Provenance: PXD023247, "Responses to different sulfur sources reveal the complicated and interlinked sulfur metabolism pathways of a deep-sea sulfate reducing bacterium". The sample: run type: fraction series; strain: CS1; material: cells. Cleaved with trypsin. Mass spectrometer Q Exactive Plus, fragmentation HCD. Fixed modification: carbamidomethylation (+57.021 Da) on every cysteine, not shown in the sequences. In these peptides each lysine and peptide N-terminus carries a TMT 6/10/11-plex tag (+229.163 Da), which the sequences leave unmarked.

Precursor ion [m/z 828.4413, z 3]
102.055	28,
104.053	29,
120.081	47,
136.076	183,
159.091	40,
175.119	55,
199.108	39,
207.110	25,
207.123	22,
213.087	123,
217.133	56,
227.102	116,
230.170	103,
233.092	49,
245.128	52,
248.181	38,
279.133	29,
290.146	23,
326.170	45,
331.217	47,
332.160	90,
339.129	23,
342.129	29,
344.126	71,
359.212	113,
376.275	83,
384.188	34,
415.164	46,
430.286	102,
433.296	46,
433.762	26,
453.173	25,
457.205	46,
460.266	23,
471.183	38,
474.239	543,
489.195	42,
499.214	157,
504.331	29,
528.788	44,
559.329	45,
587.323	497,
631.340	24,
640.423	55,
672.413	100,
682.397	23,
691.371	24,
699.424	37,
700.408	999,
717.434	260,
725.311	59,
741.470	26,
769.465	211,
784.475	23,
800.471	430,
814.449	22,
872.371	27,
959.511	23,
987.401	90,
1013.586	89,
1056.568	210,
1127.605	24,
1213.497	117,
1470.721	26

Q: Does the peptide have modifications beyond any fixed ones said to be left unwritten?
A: No, nothing to report.

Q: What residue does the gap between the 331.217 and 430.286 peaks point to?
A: Subtraction gives 99.069, which matches the residue mass of valine (V) (99.068).

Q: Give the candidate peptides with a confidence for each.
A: TVPIEPFPDMAPGTGIIVEDR
Est. probability: 0.99

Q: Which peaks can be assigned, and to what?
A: 175.12 [y1] | 290.15 [y2] | 631.34 [y5] | 959.51 [y9] | 1056.57 [y10] | 528.79 [y10^2+] | 1127.61 [y11] | 1470.72 [y14] | 331.22 [b1] | 430.29 [b2] | 640.42 [b4] | 769.47 [b5] | 1013.59 [b7] | 741.47 [a5] | 102.06 [E immonium] | 104.05 [M immonium] | 120.08 [F immonium] | 230.17 [cleaved tag]

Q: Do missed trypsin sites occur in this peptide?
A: No site was missed.